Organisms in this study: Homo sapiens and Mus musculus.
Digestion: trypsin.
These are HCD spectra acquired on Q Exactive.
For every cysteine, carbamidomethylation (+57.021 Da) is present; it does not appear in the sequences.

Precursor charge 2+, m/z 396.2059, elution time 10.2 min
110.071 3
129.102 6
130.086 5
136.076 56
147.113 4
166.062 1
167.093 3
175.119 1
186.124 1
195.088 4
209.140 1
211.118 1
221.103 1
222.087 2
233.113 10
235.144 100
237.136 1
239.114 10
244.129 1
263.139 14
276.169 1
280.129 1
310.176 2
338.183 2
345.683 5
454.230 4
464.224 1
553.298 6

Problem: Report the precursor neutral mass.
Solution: 790.397 Da, calculated as (m/z − 1.00728) × 2.

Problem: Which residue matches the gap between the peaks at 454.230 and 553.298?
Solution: The spacing of 99.068 matches valine (V), whose residue mass is 99.068.

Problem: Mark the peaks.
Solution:
- immonium H, 110.07
- y1-H2O, 129.10
- y1-NH3, 130.09
- immonium Y, 136.08
- y1, 147.11
- HV-CO internal, 209.14
- a2, 211.12
- b2-H2O, 221.10
- HV internal, 237.14
- b2, 239.11
- VGS internal, 244.13
- y2, 310.18
- b3, 338.18
- y6^2, 345.68
- y4, 454.23
- b5-H2O, 464.22
- y5, 553.30

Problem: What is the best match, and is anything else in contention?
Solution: THVGSYK
Conf.: 99%

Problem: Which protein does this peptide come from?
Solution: G-rich sequence factor 1 (GRSF1, Q12849, Homo sapiens), residues 331 to 337.

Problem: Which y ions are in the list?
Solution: y1, y2, y4, y5 and y6.

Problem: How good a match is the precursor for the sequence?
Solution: Using the theoretical m/z of 396.2060, one obtains an error of -0.1 ppm.

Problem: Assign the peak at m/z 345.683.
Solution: The m/z 345.683 peak is y6^2, meaning the last 6 residues (HVGSYK), charge 2+.